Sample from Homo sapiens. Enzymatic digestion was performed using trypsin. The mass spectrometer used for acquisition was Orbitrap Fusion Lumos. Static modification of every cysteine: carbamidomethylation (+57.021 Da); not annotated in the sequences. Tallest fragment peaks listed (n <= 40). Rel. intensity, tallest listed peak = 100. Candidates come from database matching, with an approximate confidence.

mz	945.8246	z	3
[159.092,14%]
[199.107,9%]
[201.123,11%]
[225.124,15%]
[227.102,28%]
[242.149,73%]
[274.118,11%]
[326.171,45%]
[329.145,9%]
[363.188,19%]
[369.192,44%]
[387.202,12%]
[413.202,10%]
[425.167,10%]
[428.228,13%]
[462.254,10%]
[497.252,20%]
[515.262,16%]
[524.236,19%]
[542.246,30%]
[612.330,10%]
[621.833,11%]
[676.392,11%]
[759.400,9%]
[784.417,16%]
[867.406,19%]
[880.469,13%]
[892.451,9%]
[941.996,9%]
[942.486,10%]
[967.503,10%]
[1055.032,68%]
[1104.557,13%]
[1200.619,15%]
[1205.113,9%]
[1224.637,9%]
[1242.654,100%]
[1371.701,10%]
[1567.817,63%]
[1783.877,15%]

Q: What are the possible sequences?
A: IQWSIVPEVSEPVEPPKEDLTVSEK [99%]

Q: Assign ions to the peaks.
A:
imm. W: 159.092
int(PE-CO): 199.107
int(SI): 201.123
b2-NH3: 225.124
int(PE): 227.102
b2: 242.149
int(WS): 274.118
int(VPE): 326.171
y3: 363.188
y7-H2O 2+: 387.202
int(PEVS): 413.202
b3: 428.228
y4: 462.254
b4-H2O: 497.252
b4: 515.262
int(PEVSE): 542.246
y11 2+: 621.833
y6: 676.392
y14 2+: 784.417
y16 2+: 892.451
y17 2+: 941.996
y19 2+: 1055.032
y20 2+: 1104.557
y11-H2O: 1224.637
y11: 1242.654
y12: 1371.701
y14: 1567.817
y16: 1783.877

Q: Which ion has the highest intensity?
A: Assignment for m/z 1242.654: y11, i.e. the last 11 residues (PPKEDLTVSEK), charge 1+.

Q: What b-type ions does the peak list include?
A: b2, b3 and b4.